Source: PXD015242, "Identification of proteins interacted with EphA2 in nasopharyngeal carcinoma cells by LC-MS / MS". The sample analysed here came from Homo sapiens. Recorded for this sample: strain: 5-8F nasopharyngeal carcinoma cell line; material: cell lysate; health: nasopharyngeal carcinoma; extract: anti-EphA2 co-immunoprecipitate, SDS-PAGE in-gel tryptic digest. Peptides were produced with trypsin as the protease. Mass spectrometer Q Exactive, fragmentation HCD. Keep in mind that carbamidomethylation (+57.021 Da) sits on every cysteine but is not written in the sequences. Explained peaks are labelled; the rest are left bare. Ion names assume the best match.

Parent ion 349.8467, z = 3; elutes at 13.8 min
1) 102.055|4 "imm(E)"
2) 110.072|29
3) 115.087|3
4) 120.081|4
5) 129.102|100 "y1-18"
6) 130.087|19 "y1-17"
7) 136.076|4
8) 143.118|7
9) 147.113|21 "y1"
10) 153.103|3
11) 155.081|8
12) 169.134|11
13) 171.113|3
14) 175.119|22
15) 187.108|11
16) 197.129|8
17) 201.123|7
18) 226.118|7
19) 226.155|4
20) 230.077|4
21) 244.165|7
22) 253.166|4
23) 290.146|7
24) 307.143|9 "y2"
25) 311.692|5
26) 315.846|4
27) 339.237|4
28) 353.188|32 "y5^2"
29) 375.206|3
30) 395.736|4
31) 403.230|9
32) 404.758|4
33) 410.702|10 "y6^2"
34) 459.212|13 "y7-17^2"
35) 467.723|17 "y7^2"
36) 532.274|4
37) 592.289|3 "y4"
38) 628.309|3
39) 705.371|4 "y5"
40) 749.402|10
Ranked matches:
* INDIRECK, probability 0.99
PTMs: only the fixed ones
Molecular formula: C42H74N14O15S
Matched intensity: 53%
Bond coverage: 6 of 7
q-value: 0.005
Organism: Homo sapiens
Measured neutral mass: 1046.518 Da
Residues whose order the peaks leave open: R5-E6